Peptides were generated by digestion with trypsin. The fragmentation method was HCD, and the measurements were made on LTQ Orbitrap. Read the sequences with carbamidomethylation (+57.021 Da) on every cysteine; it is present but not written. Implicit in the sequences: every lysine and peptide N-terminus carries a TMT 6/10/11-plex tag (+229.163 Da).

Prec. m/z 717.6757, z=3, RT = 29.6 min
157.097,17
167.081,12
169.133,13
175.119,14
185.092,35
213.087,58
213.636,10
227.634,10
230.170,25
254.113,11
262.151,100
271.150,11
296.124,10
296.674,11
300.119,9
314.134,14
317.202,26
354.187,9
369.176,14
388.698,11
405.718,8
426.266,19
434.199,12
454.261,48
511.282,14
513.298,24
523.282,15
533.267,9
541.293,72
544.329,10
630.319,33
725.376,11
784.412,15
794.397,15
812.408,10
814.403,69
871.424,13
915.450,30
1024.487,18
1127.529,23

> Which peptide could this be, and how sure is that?
SHSPSSPDPDTPSPVGDSR - firm

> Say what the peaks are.
157.10 -> int VG, 167.08 -> int SP-H2O, 175.12 -> y1+, 185.09 -> int SP, 213.09 -> int PD, 227.63 -> b2++, 230.17 -> whole tag, 262.15 -> y2+, 271.15 -> b3++, 296.12 -> int PDT-H2O, 300.12 -> int SPD, 314.13 -> int PDT, 317.20 -> b1+, 354.19 -> b5-H2O++, 369.18 -> int PSSP, 426.27 -> a2+, 434.20 -> y4+, 454.26 -> b2+, 513.30 -> a3+, 523.28 -> b3-H2O+, 533.27 -> y5+, 541.29 -> b3+, 630.32 -> y6+, 725.38 -> b5+, 784.41 -> a6+, 794.40 -> b6-H2O+, 812.41 -> b6+, 814.40 -> y8+, 915.45 -> y9+, 1024.49 -> b8+, 1127.53 -> y11+

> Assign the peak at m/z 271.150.
The ion at m/z 271.150 is b3++, corresponding to the first 3 residues (SHS), charge 2+.

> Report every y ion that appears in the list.
y1, y2, y4, y5, y6, y8, y9 and y11.

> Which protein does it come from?
Stromal interaction molecule 1 (STIM1, Q13586, Homo sapiens), residues 616 to 634.

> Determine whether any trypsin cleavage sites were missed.
The peptide contains none.